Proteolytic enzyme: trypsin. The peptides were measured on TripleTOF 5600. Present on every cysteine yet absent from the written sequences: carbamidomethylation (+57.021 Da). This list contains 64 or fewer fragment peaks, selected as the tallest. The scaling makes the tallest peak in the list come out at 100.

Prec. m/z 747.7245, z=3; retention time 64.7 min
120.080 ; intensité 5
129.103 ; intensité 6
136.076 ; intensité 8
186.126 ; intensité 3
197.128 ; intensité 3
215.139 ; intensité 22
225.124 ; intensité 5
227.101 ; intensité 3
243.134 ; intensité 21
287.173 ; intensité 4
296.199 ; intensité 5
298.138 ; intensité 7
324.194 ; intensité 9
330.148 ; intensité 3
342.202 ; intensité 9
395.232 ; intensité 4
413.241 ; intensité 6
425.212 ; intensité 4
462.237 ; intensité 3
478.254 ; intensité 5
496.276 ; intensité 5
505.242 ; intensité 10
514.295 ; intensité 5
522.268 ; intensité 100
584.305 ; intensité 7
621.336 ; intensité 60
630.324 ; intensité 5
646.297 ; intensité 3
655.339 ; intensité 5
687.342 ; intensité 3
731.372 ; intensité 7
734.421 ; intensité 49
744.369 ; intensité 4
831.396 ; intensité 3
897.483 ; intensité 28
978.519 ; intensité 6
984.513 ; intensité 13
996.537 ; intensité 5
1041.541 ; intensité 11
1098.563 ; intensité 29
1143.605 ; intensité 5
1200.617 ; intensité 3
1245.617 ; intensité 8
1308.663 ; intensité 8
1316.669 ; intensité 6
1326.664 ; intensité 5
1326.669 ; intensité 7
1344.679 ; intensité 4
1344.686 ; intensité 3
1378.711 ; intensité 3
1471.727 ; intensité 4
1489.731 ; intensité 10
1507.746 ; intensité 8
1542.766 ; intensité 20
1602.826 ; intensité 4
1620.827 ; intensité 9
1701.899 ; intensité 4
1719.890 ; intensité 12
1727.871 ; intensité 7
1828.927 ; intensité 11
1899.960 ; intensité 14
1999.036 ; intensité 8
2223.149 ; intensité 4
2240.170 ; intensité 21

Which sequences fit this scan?
ELVATGKPEAFGGSYLVPSYR
Probability: 99%
Lower-ranked matches: none close

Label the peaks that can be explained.
- imm(F), 120.080
- imm(Y), 136.076
- int(VP), 197.128
- a2, 215.139
- b2-H2O, 225.124
- int(PE), 227.101
- b2, 243.134
- int(TGK), 287.173
- int(PEA), 298.138
- b3-H2O, 324.194
- b3, 342.202
- b4-H2O, 395.232
- b4, 413.241
- y3, 425.212
- b5-H2O, 496.276
- y4-NH3, 505.242
- b5, 514.295
- y4, 522.268
- y5, 621.336
- y6, 734.421
- y7, 897.483
- b10-H2O, 978.519
- y8, 984.513
- b10, 996.537
- y9, 1041.541
- y10, 1098.563
- b11, 1143.605
- b12, 1200.617
- y11, 1245.617
- y12, 1316.669
- b14-H2O, 1326.669
- b14, 1344.679
- b15-H2O, 1489.731
- b15, 1507.746
- y14, 1542.766
- b16-H2O, 1602.826
- b16, 1620.827
- b17-H2O, 1701.899
- b17, 1719.890
- y16, 1727.871
- y17, 1828.927
- y18, 1899.960
- y19, 1999.036

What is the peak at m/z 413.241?
Assignment for m/z 413.241: b4, i.e. the first 4 residues (ELVA), charge 1+.